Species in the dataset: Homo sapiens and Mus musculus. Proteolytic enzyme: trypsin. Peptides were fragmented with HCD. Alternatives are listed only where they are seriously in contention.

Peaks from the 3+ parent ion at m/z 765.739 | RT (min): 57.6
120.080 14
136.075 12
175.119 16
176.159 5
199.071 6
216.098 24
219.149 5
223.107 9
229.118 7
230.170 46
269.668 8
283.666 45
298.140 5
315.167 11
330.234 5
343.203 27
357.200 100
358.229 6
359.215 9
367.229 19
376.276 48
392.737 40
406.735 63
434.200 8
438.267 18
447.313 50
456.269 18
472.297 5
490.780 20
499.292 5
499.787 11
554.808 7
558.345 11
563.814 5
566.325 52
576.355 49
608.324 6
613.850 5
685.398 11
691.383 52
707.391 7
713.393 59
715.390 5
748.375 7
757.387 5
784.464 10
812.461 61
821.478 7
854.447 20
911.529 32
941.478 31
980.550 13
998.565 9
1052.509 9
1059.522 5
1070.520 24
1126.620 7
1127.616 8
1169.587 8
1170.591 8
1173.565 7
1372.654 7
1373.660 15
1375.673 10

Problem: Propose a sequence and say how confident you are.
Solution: (+229.16)-HAQFVVSQVESYDEAK(+229.16), probability 0.99

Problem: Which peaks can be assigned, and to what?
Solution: 120.080 immonium F, 136.075 immonium Y, 216.098 int(SQ), 229.118 int(VE), 230.170 whole tag, 283.666 b3++, 315.167 int(VSQ), 357.200 b4++, 367.229 b1, 376.276 y1, 406.735 b5++, 438.267 b2, 447.313 y2, 456.269 b6++, 490.780 b7-H2O++, 499.787 b7++, 554.808 b8-H2O++, 558.345 y3-H2O, 563.814 b8++, 566.325 b3, 576.355 y3, 685.398 a4, 691.383 y4, 713.393 b4, 784.464 a5, 812.461 b5, 854.447 y5, 911.529 b6, 941.478 y6, 980.550 b7-H2O, 998.565 b7, 1052.509 y7-H2O, 1070.520 y7, 1126.620 b8, 1127.616 b8 isotope, 1169.587 y8, 1170.591 y8 isotope

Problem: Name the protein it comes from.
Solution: DNA (cytosine-5)-methyltransferase 1 (Dnmt1, P13864, Mus musculus), residues 559 to 574.

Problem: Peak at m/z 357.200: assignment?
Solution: The peak at m/z 357.200 is the ion b4++, which here means the first 4 residues (HAQF), charge 2+.

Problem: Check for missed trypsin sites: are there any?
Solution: There are none.

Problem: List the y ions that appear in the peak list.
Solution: y1, y2, y3, y4, y5, y6, y7 and y8.